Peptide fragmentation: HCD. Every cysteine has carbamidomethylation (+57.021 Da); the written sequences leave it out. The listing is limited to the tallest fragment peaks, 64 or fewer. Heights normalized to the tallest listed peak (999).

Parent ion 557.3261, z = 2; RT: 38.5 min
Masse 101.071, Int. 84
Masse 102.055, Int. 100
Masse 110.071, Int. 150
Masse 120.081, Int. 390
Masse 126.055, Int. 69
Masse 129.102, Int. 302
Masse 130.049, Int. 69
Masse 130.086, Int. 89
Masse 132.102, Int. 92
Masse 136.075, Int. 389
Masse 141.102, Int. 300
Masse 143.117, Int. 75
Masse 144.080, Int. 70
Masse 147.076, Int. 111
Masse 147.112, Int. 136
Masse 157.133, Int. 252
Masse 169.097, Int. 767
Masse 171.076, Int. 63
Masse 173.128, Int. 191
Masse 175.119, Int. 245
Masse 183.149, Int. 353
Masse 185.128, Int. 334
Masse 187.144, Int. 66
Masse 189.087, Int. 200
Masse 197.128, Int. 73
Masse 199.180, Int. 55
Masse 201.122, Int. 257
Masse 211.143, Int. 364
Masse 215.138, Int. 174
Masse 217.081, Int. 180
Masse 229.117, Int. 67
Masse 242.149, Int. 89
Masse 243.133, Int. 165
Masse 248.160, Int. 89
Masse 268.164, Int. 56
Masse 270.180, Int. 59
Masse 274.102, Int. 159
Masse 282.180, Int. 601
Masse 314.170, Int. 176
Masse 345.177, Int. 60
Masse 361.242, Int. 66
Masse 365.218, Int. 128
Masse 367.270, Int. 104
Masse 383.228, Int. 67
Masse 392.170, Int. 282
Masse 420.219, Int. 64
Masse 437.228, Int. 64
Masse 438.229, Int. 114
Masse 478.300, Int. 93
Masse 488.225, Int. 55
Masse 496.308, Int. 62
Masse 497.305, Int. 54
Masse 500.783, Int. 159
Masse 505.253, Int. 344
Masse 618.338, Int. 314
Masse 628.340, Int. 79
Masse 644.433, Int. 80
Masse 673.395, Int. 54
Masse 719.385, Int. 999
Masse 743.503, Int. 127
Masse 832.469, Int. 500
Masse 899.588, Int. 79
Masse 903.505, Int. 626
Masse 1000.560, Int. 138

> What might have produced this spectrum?
1. LPAITILGCR (prob. 99%)

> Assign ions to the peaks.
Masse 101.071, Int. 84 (none)
Masse 102.055, Int. 100 (none)
Masse 110.071, Int. 150 (none)
Masse 120.081, Int. 390 (none)
Masse 126.055, Int. 69 (none)
Masse 129.102, Int. 302 (none)
Masse 130.049, Int. 69 (none)
Masse 130.086, Int. 89 (none)
Masse 132.102, Int. 92 (none)
Masse 136.075, Int. 389 (none)
Masse 141.102, Int. 300 (internal-PA-CO)
Masse 143.117, Int. 75 (none)
Masse 144.080, Int. 70 (none)
Masse 147.076, Int. 111 (none)
Masse 147.112, Int. 136 (none)
Masse 157.133, Int. 252 (internal-AI-CO)
Masse 169.097, Int. 767 (internal-PA)
Masse 171.076, Int. 63 (none)
Masse 173.128, Int. 191 (none)
Masse 175.119, Int. 245 (y1)
Masse 183.149, Int. 353 (a2)
Masse 185.128, Int. 334 (internal-AI)
Masse 187.144, Int. 66 (internal-IT-CO)
Masse 189.087, Int. 200 (none)
Masse 197.128, Int. 73 (internal-IT-H2O)
Masse 199.180, Int. 55 (none)
Masse 201.122, Int. 257 (none)
Masse 211.143, Int. 364 (b2)
Masse 215.138, Int. 174 (internal-IT)
Masse 217.081, Int. 180 (none)
Masse 229.117, Int. 67 (none)
Masse 242.149, Int. 89 (none)
Masse 243.133, Int. 165 (none)
Masse 248.160, Int. 89 (none)
Masse 268.164, Int. 56 (none)
Masse 270.180, Int. 59 (none)
Masse 274.102, Int. 159 (none)
Masse 282.180, Int. 601 (b3)
Masse 314.170, Int. 176 (none)
Masse 345.177, Int. 60 (none)
Masse 361.242, Int. 66 (none)
Masse 365.218, Int. 128 (none)
Masse 367.270, Int. 104 (none)
Masse 383.228, Int. 67 (internal-PAIT)
Masse 392.170, Int. 282 (y3)
Masse 420.219, Int. 64 (none)
Masse 437.228, Int. 64 (none)
Masse 438.229, Int. 114 (none)
Masse 478.300, Int. 93 (b5-H2O)
Masse 488.225, Int. 55 (y4-NH3)
Masse 496.308, Int. 62 (b5)
Masse 497.305, Int. 54 (none)
Masse 500.783, Int. 159 (y9++)
Masse 505.253, Int. 344 (y4)
Masse 618.338, Int. 314 (y5)
Masse 628.340, Int. 79 (none)
Masse 644.433, Int. 80 (none)
Masse 673.395, Int. 54 (none)
Masse 719.385, Int. 999 (y6)
Masse 743.503, Int. 127 (none)
Masse 832.469, Int. 500 (y7)
Masse 899.588, Int. 79 (none)
Masse 903.505, Int. 626 (y8)
Masse 1000.560, Int. 138 (y9)

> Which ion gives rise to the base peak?
m/z 719.385 is y6: the last 6 residues (TILGCR), charge 1+.

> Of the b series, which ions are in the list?
b2, b3 and b5.